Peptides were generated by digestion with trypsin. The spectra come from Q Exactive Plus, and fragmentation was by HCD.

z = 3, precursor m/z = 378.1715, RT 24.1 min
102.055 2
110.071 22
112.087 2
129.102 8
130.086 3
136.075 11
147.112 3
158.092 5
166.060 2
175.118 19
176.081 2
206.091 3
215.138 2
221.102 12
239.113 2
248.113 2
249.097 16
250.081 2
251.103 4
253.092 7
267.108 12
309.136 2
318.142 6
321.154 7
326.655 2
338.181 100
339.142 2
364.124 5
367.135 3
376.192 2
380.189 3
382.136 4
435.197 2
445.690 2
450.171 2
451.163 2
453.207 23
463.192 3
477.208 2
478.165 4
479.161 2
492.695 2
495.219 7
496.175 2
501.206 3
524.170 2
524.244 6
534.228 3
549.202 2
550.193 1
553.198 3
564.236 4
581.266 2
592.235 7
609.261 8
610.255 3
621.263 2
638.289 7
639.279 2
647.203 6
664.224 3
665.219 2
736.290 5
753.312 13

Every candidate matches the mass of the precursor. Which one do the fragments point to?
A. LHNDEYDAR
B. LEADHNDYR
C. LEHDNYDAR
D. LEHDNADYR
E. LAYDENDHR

D, sequence LEHDNADYR. Looking at matched b and y ions, we get 3 for A, 4 for B, 9 for C, 11 for D and 1 for E.

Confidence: 99%
Marked peaks: imm(E) = 102.055 | imm(H) = 110.071 | imm(R-17) = 112.087 | imm(Y) = 136.075 | y1-17 = 158.092 | y1 = 175.118 | a2 = 215.138 | int(EH-28) = 239.113 | b4(2+) = 248.113 | int(EH-18) = 249.097 | int(HD) = 253.092 | int(EH) = 267.108 | y2-17 = 321.154 | y2 = 338.181 | int(EHD-18) = 364.124 | int(HDN) = 367.135 | b3 = 380.189 | int(EHD) = 382.136 | y3-18 = 435.197 | y7(2+) = 445.690 | y3 = 453.207 | b4-18 = 477.208 | b4 = 495.219 | int(EHDN) = 496.175 | y8-18(2+) = 501.206 | y4 = 524.244 | a5 = 581.266 | b5-17 = 592.235 | b5 = 609.261 | y5-17 = 621.263 | y5 = 638.289 | y6-17 = 736.290 | y6 = 753.312